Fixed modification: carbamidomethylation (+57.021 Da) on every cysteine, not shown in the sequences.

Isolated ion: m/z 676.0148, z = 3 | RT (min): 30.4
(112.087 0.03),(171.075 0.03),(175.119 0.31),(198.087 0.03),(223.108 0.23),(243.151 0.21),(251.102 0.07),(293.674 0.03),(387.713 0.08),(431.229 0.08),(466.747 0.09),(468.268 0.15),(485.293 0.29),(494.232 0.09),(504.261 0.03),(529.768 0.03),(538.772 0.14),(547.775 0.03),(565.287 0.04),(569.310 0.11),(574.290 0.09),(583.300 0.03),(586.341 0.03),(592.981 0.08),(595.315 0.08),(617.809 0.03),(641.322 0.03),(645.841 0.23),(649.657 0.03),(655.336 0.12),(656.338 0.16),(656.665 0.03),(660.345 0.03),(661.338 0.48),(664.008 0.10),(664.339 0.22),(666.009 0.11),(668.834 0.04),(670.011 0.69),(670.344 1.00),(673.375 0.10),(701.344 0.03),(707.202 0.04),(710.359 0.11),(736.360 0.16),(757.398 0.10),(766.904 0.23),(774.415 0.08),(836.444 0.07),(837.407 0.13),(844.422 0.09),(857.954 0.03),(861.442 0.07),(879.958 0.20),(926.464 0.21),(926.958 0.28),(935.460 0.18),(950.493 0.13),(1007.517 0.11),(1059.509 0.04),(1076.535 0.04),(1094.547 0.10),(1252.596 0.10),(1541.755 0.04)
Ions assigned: {"175.119": "y1 +R", "485.293": "y4 +PGR", "243.151": "y4++", "586.341": "y5 +T", "293.674": "y5++", "673.375": "y6 +S", "774.415": "y7 +T", "387.713": "y7++", "861.442": "y8 +S", "431.229": "y8++", "466.747": "y9++ +A", "1076.535": "y11 +GS", "538.772": "y11++", "595.315": "y12++ +L", "645.841": "y13++ +T", "710.359": "y14++ +E", "766.904": "y15++ +L", "251.102": "b2 +SY", "494.232": "b4 +SR", "736.360": "b6 +LE", "837.407": "b7 +T", "950.493": "b8 +L", "1007.517": "b9 +G", "504.261": "b9++", "1094.547": "b10 +S", "547.775": "b10++", "583.300": "b11++ +A", "1252.596": "b12 +S", "1541.755": "b15 +TST", "926.464": "b18++ +PGR", "468.268": "y4-NH3", "569.310": "y5-NH3", "656.338": "y6-NH3", "757.398": "y7-NH3", "844.422": "y8-NH3", "1059.509": "y11-NH3", "529.768": "y11-H2O++", "836.444": "y16-NH3++", "879.958": "y17-NH3++", "574.290": "b11-H2O++", "617.809": "b12-H2O++", "223.108": "a2", "670.011": "precursor-H2O+++", "670.344": "precursor-NH3+++", "112.087": "imm. R-NH3", "926.958": "b18++ iso1"}
Ranked matches:
1. SYSRLETLGSASTSTPGRR, probability 99%
Mods: none | Formula: C83H140N28O31 | Mass error: -0.7 ppm | Share of listed intensity explained: 81% | Taxon: Homo sapiens

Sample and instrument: The sample under study is from Homo sapiens. The peptides come from proteins digested with trypsin. Fragment ions were generated by HCD.